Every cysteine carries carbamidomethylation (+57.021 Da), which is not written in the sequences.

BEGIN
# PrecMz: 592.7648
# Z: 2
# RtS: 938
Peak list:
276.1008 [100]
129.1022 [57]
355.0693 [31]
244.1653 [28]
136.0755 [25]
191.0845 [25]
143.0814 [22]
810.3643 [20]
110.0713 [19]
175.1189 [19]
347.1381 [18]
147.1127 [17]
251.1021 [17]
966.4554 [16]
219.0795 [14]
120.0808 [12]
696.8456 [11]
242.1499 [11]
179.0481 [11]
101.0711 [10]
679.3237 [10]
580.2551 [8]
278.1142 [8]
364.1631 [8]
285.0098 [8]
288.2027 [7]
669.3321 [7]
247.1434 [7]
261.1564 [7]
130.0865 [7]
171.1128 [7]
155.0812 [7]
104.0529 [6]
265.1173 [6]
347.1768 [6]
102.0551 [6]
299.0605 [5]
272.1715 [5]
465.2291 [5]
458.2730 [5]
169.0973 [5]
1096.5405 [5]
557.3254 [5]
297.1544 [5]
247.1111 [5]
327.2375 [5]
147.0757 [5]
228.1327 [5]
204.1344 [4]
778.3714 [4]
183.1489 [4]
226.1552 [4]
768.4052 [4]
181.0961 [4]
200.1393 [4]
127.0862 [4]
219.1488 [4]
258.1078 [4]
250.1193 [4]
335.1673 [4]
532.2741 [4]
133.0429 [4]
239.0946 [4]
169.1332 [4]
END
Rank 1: SMGVMVDSSSGK
Chance of being right: 90%
Modified residues: none; Formula: C46H81N13O19S2; Share of listed intensity explained: 40%; Cleavages seen: 8 of 11; Stretches of unproven order: S1-M2
Matched peaks:
mz,ion
104.0529,Imm-M
129.1022,y(1)-H2O
130.0865,y(1)-NH3
147.1127,y(1)
191.0845,a(2)
204.1344,y(2)
219.0795,b(2)
276.1008,b(3)
465.2291,y(5)
580.2551,y(6)
679.3237,y(7)
810.3643,y(8)
966.4554,y(10)

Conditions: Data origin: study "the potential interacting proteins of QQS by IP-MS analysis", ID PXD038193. Sample species: Arabidopsis thaliana. Recorded for this sample: material: anthers; time: flower stage 12-15; genotype: QQS overexpression (35S:QQS-Flag); extract: anti-FLAG immunoprecipitation. Digest: trypsin. Fragmentation was carried out by HCD, with LTQ as the instrument.